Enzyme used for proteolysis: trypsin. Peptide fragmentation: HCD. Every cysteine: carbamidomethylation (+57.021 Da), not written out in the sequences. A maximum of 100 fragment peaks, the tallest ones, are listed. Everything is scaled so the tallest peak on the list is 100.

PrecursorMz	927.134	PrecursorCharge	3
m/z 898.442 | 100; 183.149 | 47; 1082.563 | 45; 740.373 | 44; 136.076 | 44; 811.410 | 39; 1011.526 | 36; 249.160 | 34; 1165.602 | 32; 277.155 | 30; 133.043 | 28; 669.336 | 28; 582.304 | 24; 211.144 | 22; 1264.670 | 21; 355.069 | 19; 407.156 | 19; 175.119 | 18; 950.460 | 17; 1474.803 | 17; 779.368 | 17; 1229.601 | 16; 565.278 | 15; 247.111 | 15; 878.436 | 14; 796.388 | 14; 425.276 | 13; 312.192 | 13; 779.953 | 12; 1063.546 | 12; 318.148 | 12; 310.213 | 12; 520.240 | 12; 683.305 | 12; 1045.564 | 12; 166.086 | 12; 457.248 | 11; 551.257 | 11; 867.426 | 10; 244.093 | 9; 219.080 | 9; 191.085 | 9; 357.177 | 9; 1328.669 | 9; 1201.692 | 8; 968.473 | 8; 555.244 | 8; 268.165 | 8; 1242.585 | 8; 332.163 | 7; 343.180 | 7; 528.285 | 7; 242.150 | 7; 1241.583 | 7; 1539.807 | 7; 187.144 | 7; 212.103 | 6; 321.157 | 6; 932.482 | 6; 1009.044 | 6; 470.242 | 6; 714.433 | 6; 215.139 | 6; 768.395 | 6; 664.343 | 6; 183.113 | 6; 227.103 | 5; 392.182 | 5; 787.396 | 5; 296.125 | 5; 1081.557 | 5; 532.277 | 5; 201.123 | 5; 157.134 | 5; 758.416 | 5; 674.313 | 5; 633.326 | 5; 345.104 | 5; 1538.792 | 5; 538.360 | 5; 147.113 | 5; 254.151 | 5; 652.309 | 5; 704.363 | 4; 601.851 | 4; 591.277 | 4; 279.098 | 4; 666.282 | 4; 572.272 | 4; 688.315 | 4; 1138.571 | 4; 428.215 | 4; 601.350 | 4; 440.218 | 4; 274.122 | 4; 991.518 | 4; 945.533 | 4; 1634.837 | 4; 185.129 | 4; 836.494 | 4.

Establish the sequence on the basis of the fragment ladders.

Charge 3+ and m/z 927.134 put the neutral mass of the precursor at 2778.380 Da.

The y-ion series, read from the C-terminus, with a start of 19.018 (water plus a proton):
y1 175.119: +156.101 = R
y? 582.304: +407.185 = a stretch of undetermined residues
y? 669.336: +87.032 = S
y? 740.373: +71.037 = A
y? 811.410: +71.037 = A
y? 898.442: +87.032 = S
y? 1011.526: +113.084 = L/I
y? 1082.563: +71.037 = A
y? 1229.601: +147.038 = M(+15.99)
y? 1328.669: +99.068 = V
y? 1538.792: +210.123 = a gap (could be L/I + P, in either order)
Step from the final y ion to the whole peptide (MH+): 1240.60 = a stretch of undetermined residues

b series, read from the N-terminus, starting from a proton (1.007):
b2 277.155: +276.148 = a gap (could be L/I + Y, in either order)
b3 440.218: +163.063 = Y
b4 555.244: +115.026 = D
b5 683.305: +128.061 = Q
b6 796.388: +113.083 = L/I
b7 867.426: +71.038 = A
b8 968.473: +101.047 = T
b9 1081.557: +113.084 = L/I
b10 1241.583: +160.026 = C(+57.02)

The steps fix [276.148]YDQLATLC[210.123]VM(+15.99)ALSAAS[407.185]R, where a mass stands for residues that they leave open. L stands for leucine or isoleucine, which have the same mass.

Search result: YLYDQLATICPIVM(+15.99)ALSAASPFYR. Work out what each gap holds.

- YL: calculated 276.147, observed 276.148
- PI: calculated 210.137, observed 210.123
- PFY: calculated 407.185, observed 407.185
The peptide's calculated mass is 2778.376 Da.

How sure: near certain
Fragment matches: 133.043 [imm C(cam)]; 136.076 [imm Y]; 157.134 [internal-LA-CO]; 175.119 [y1]; 183.113 [internal-LS-H2O]; 183.149 [internal-PI-CO]; 185.129 [internal-LA]; 187.144 [internal-TI-CO]; 191.085 [internal-M(+15.99)A-CO]; 201.123 [internal-LS]; 211.144 [internal-PI]; 215.139 [internal-TI]; 219.080 [internal-M(+15.99)A]; 242.150 [internal-QL]; 244.093 [internal-DQ]; 247.111 [internal-VM(+15.99)]; 249.160 [a2]; 274.122 [internal-IC]; 277.155 [b2]; 279.098 [internal-YD]; 310.213 [internal-PIV]; 318.148 [internal-VM(+15.99)A]; 321.157 [y2-NH3]; 332.163 [internal-M(+15.99)AL]; 357.177 [internal-DQL]; 392.182 [internal-LYD]; 407.156 [internal-YDQ]; 428.215 [internal-DQLA]; 440.218 [b3]; 457.248 [internal-PIVM(+15.99)]; 470.242 [internal-CPIV]; 520.240 [internal-LYDQ]; 528.285 [internal-PIVM(+15.99)A]; 555.244 [b4]; 565.278 [y4-NH3]; 582.304 [y4]; 652.309 [y5-NH3]; 666.282 [b5-NH3]; 669.336 [y5]; 683.305 [b5]; 740.373 [y6]; 768.395 [a6]; 779.368 [b6-NH3]; 796.388 [b6]; 811.410 [y7]; 867.426 [b7]; 898.442 [y8]; 950.460 [b8-H2O]; 968.473 [b8]; 1011.526 [y9]; 1063.546 [b9-H2O]; 1081.557 [b9]; 1082.563 [y10]; 1165.602 [y11-CH4SO]; 1229.601 [y11]; 1241.583 [b10]; 1242.585 [b10 13C]; 1264.670 [y12-CH4SO]; 1328.669 [y12]; 1474.803 [y14-CH4SO]; 1538.792 [y14]; 1539.807 [y14 13C]; 1634.837 [y15-CH4SO]